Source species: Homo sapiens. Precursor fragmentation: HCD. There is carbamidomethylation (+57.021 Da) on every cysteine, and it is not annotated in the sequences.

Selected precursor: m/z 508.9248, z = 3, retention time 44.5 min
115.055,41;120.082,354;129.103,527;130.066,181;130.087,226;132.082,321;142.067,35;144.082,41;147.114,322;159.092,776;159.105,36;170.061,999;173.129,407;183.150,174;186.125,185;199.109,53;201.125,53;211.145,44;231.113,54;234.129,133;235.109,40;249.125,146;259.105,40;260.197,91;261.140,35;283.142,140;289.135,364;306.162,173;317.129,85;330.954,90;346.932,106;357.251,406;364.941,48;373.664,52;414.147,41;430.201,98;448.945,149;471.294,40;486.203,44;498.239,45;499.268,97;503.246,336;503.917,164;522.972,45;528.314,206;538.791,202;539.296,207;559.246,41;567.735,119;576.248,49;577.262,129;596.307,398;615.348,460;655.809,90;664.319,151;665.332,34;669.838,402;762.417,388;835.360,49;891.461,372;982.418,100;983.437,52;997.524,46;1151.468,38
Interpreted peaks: 147.114 (y1), 260.197 (y2), 357.251 (y3), 471.294 (y4), 528.314 (y5), 615.348 (y6), 762.417 (y7), 891.461 (y8), 538.791 (y10(2+)), 596.307 (y11(2+)), 669.838 (y12(2+)), 129.103 (y1-H2O), 130.087 (y1-NH3), 373.664 (b6-NH3(2+)), 576.248 (b10-NH3(2+)), 306.162 (a2), 503.246 (parent-NH3(3+)), 183.150 (internal PI-CO), 186.125 (internal GK), 211.145 (internal PI), 235.109 (internal FS), 259.105 (internal SGN), 120.082 (Imm-F), 159.092 (Imm-W), 539.296 (y10(2+)+i)
Call: WFDGKEFSGNPIK (near certain, 99%)
Molecular formula: C72H101N17O20
Error: +7.7 ppm
Cleavages seen: 11 of 12
Protein: RNA-binding protein FUS (FUS, P35637)
Protein's organism: Homo sapiens
Residues the ladder does not order: G4-K5